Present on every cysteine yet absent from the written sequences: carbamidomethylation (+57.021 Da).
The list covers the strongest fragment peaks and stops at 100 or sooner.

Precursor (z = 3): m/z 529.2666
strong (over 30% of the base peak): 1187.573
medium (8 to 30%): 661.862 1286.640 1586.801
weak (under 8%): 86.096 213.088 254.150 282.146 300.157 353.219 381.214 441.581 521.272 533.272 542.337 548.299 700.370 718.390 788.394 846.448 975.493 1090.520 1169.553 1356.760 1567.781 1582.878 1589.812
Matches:
* EGIVPDEQGKTGPMK [secure]
Theoretical neutral mass: 1584.7818 Da | Bonds covered: 8 of 14 | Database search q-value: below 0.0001
Ions assigned: 533.272 [y(5)], 718.390 [y(7)], 846.448 [y(8)], 975.493 [y(9)], 1090.520 [y(10)], 1187.573 [y(11)], 1286.640 [y(12)], 700.370 [y(13)++], 300.157 [b(3)], 1169.553 [y(11)-H2O], 282.146 [b(3)-H2O], 381.214 [b(4)-H2O], 213.088 [int. PD], 86.096 [L/I immonium]

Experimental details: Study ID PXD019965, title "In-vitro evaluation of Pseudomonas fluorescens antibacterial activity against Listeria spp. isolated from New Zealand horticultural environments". organism=Pseudomonas fluorescens. Cultures grown 24 h in BHI broth, pelleted; whole-cell lysates urea-denatured, cysteines alkylated with iodoacetamide, trypsin digested; nanoLC-MS/MS on TripleTOF 6600 with information-dependent acquisition, ProteinPilot search against UniProt P. fluorescens. The sample: material: cells; medium: BHI broth; time: 24 h growth; extract: whole-cell lysate, tryptic digest. Proteins were proteolysed with trypsin. MS/MS acquired on TripleTOF 6600.